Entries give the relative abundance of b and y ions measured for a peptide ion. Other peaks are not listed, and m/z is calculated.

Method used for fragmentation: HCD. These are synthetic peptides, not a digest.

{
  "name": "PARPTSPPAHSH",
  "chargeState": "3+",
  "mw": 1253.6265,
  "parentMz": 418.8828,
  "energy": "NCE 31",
  "peak_list": {"156.077": [13, "y1"], "169.097": [100, "b2"], "243.109": [13, "y2"], "262.153": [7, "b5^2"], "274.632": [7, "y5^2"], "305.669": [10, "b6^2"], "323.159": [20, "y6^2"], "325.198": [7, "b3"], "354.195": [7, "b7^2"], "380.168": [7, "y3"], "451.205": [7, "y4"], "523.299": [10, "b5"], "543.776": [67, "y10^2"], "548.258": [37, "y5"], "579.294": [17, "y11^2"], "610.331": [33, "b6"], "645.310": [10, "y6"], "875.473": [3, "b9"]}
}

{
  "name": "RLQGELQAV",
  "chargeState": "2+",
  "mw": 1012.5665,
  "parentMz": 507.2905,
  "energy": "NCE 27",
  "peak_list": {"118.086": [19, "y1"], "189.123": [46, "y2"], "270.192": [3, "b2"], "292.661": [6, "b5^2"], "317.182": [4, "y3"], "349.203": [21, "b6^2"], "398.251": [11, "b3"], "413.233": [24, "b7^2"], "448.751": [23, "b8^2"], "455.272": [2, "b4"], "584.315": [61, "b5"], "697.399": [52, "b6"], "825.458": [100, "b7"], "896.495": [33, "b8"]}
}

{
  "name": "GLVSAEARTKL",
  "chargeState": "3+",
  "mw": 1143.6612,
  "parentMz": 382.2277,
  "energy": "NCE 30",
  "peak_list": {"132.102": [39, "y1"], "171.113": [42, "b2"], "260.197": [7, "y2"], "270.181": [5, "b3"], "294.695": [7, "y5^2"], "359.216": [15, "y6^2"], "361.245": [4, "y3"], "394.735": [40, "y7^2"], "438.251": [100, "y8^2"], "487.785": [28, "y9^2"], "517.346": [7, "y4"], "588.383": [57, "y5"], "717.425": [79, "y6"], "788.462": [71, "y7"], "875.495": [77, "y8"], "885.479": [5, "b9"]}
}

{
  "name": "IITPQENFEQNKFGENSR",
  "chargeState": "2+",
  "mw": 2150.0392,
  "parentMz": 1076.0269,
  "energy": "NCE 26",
  "peak_list": {"227.175": [6, "b2"], "328.223": [3, "b3"], "376.194": [3, "y3"], "562.258": [8, "y5"], "682.377": [2, "b6"], "709.326": [9, "y6"], "799.863": [3, "y13^2"], "837.421": [2, "y7"], "912.419": [100, "y15^2"], "951.464": [2, "y8"], "962.943": [53, "y16^2"], "1019.485": [5, "y17^2"], "1072.531": [1, "b9"], "1079.523": [5, "y9"], "1208.565": [2, "y10"], "1355.634": [2, "y11"], "1442.727": [1, "b12"], "1469.677": [4, "y12"]}
}

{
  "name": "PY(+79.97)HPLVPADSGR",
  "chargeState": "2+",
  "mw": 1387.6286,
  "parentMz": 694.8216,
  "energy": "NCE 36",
  "peak_list": {"175.119": [16, "y1"], "319.172": [34, "y3"], "341.090": [23, "b2"], "456.251": [2, "y9^2"], "478.149": [38, "b3"], "478.225": [1, "b8^2"], "524.780": [2, "y10^2"], "602.289": [46, "y6"], "646.295": [7, "y11^2"], "688.285": [8, "b5"], "701.358": [13, "y7"], "787.354": [7, "b6"], "814.442": [10, "y8"], "911.495": [100, "y9"], "1048.553": [8, "y10"], "1214.524": [2, "b11"]}
}